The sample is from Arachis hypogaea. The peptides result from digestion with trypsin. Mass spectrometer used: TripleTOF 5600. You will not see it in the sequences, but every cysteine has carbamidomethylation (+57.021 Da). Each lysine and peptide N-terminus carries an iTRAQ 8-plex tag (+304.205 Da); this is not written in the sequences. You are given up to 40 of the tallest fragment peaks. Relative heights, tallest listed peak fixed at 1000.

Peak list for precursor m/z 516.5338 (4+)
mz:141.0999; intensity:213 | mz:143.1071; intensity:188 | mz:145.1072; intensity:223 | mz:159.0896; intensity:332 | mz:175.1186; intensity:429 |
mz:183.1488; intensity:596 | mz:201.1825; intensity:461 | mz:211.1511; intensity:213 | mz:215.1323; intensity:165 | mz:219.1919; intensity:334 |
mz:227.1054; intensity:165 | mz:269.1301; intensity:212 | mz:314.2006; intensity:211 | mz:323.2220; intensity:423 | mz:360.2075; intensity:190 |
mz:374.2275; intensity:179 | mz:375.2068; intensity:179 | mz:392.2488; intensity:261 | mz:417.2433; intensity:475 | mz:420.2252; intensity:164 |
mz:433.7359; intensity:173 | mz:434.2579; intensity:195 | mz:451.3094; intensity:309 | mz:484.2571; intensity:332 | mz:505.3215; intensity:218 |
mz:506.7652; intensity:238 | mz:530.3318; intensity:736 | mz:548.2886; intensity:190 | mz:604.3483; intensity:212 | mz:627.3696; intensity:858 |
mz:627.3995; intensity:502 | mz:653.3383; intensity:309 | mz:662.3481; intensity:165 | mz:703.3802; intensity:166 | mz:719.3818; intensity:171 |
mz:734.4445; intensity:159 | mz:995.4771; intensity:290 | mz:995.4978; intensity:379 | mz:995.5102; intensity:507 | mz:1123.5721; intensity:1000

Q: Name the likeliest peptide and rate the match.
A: REEFEQLSIPILER (98%)

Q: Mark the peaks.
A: 175.12 is y1, 314.20 is y5++, 360.21 is b3++, 417.24 is y3, 433.74 is b4++, 530.33 is y4, 653.34 is b8-H2O++, 662.35 is b8++, 995.51 is b5, 1123.57 is b6

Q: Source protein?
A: Uncharacterized protein (Ahy_A07g037359, A0A445CIH8), residues 300 to 313.

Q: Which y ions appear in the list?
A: y1, y3, y4 and y5.

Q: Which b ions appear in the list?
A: b3, b4, b5, b6 and b8.

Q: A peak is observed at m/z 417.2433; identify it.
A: m/z: 417.2433 | Ion: y3 | Description: the last 3 residues (LER), charge 1+